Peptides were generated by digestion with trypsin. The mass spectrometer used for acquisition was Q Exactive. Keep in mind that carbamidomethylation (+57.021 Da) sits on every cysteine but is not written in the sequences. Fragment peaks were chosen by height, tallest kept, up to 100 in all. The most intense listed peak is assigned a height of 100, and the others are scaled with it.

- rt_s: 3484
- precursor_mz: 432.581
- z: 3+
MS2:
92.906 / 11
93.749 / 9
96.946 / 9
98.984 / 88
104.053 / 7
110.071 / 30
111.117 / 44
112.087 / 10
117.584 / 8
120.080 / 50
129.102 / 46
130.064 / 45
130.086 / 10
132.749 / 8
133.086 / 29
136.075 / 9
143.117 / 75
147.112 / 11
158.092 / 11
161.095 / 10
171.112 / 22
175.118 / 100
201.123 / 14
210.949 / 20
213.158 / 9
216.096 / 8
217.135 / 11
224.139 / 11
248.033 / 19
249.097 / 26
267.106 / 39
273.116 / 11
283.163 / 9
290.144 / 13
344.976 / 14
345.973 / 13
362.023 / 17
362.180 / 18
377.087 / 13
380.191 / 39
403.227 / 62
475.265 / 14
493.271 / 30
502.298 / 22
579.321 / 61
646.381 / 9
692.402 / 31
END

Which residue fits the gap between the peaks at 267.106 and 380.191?
A gap of 113.085 fits leucine or isoleucine (L/I), residue mass 113.084.

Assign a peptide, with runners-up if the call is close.
EHILLSTVLDR
Est. probability: 0.99

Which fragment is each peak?
ion	m/z
imm. H	110.071
imm. R-NH3	112.087
y1-NH3	158.092
y1	175.118
b2-H2O	249.097
b2	267.106
y2-NH3	273.116
y2	290.144
b3-H2O	362.180
b3	380.191
y3	403.227
b4-H2O	475.265
b4	493.271
y4	502.298

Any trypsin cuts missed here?
Zero missed sites.

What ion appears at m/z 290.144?
At m/z 290.144: y2, corresponding to the last 2 residues (DR), charge 1+.